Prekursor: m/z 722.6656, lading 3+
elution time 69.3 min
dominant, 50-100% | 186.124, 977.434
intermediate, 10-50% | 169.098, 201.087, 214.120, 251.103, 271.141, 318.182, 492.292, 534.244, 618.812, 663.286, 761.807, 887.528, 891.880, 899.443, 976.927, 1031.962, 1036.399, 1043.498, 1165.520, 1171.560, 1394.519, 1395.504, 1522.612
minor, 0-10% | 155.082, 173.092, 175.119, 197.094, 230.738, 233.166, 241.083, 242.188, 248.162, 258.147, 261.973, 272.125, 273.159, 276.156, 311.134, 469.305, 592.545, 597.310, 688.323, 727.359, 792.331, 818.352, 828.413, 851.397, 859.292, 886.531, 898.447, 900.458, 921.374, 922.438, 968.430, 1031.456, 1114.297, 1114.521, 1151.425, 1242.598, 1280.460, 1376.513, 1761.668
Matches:
1. NVGIFLKNEDDEEEEEEK	99%
Modifications: none; Elemental formula: C91H140N22O39; Precursor mass error: +4.7 ppm; Intensity explained: 55%; Backbone bonds with an ion: 14 of 17; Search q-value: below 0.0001
Ion assignments:
186.124  a_2
197.094  b_2-17
214.120  b_2
242.188  int LK
258.147  y_2-18
271.141  b_3
276.156  y_2
318.182  int GIF
534.244  y_4
663.286  y_5
761.807  y_12^2
792.331  y_6
818.352  y_13^2
886.531  b_8
891.880  y_14^2
921.374  y_7
968.430  y_16-17^2
976.927  y_16^2
977.434  y_16^2 13C
1036.399  y_8
1151.425  y_9
1280.460  y_10
1376.513  y_11-18
1394.519  y_11
1522.612  y_12

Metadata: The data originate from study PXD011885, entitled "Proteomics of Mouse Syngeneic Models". The sample is from Mus musculus. The sample: strain: A20; tumor type: B cell lymphoma; extract: membrane-enriched fraction. Proteins were subjected to digestion with trypsin. Spectra were acquired by HCD fragmentation; the instrument was Q Exactive.